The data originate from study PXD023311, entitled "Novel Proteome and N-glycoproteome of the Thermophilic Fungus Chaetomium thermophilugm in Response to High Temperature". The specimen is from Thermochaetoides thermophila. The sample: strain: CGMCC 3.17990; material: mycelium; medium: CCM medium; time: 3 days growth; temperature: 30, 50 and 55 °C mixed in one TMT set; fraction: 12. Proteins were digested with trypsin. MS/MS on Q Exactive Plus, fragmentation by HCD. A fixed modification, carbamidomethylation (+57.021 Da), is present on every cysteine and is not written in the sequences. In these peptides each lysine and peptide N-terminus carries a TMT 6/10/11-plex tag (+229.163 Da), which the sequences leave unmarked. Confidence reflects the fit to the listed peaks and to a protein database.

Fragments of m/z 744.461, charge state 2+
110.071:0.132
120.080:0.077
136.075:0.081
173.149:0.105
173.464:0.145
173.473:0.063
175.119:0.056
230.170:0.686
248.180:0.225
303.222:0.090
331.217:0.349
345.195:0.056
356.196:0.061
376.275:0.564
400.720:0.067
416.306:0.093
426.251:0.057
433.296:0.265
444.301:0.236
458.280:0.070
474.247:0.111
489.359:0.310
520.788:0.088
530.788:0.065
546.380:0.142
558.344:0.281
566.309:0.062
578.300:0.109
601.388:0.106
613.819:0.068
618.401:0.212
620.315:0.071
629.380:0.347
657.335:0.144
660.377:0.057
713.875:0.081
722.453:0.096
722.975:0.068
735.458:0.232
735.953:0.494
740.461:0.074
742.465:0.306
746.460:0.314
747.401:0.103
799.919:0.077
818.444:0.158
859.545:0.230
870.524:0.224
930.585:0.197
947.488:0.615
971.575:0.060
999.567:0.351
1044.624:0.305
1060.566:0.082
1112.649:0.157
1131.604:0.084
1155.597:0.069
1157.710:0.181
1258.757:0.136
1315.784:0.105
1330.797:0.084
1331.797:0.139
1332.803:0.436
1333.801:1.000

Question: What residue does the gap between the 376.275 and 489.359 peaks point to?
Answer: Spacing 113.084 -> leucine or isoleucine (L/I), residue mass 113.084.

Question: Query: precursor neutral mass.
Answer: With 1.00728 as the proton mass, (m/z − 1.00728) × 2 = 1486.907 Da.

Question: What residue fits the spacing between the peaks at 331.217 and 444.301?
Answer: Between the peaks lies a gap of 113.084, matching leucine or isoleucine (L/I), for which the residue mass is 113.084.

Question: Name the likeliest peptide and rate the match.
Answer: TINALQELK
Assignment confidence: 99%
Lower-ranked matches: none found

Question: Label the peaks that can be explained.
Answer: whole tag = 230.17, y1 = 376.28, prec-NH3(2+) = 735.95, b7 = 999.57, b1 = 331.22, b4 = 629.38, y4 = 746.46, y2 = 489.36, b5 = 742.47, y7 = 1044.62, b3 = 558.34, b2 = 444.30, prec-H2O(2+) = 735.46, y5 = 859.55, b6 = 870.52, y3 = 618.40, y6 = 930.59, y8 = 1157.71, b8 = 1112.65, a4 = 601.39, a2 = 416.31, a1 = 303.22, a7 = 971.58